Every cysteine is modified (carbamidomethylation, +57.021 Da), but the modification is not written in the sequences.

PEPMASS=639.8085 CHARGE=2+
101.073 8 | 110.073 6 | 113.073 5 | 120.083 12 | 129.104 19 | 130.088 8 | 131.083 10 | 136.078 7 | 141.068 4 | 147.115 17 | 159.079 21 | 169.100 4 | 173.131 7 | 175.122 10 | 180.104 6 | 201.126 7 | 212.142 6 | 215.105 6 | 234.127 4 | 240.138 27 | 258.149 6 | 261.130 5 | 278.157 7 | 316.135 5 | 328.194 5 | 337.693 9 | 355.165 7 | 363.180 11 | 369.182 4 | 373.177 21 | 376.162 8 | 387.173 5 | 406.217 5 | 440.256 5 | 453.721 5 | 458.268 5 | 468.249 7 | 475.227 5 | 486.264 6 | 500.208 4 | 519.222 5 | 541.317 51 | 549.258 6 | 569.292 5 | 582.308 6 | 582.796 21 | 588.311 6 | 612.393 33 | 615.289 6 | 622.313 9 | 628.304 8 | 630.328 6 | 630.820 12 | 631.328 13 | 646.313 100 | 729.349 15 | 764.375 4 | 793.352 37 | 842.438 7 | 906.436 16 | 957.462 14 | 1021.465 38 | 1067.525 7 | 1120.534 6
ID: GTVDIM[Oxidation]PGESEK
Confidence: 99%
Explained intensity: 61%
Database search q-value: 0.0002
Species: Brochothrix thermosphacta
Measured neutral mass: 1277.602 Da
Fragment ions:
646.313	y6
1021.465	y9
793.352	y7
240.138	b3-H2O
373.177	b4
159.079	b2
129.104	y1-H2O
147.115	y1
906.436	y8
729.349	y7-CH4SO
957.462	y9-CH4SO
131.083	a2
130.088	y1-NH3
376.162	internal DIM[Oxidation]
628.304	y6-H2O
468.249	b5-H2O
173.131	internal TV-CO
842.438	y8-CH4SO
355.165	b4-H2O
201.126	internal TV
215.105	internal VD
486.264	b5
258.149	b3
1120.534	y10
549.258	y5
615.289	b6-H2O
458.268	a5
261.130	internal IM[Oxidation]
475.227	internal VDIM[Oxidation]
328.194	internal VDI
453.721	y8 2+
141.068	b2-H2O
500.208	internal PGESE

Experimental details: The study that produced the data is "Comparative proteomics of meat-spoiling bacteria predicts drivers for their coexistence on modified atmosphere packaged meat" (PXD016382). enzyme=trypsin. Acquisition details: instrument Q Exactive HF-X, fragmentation HCD.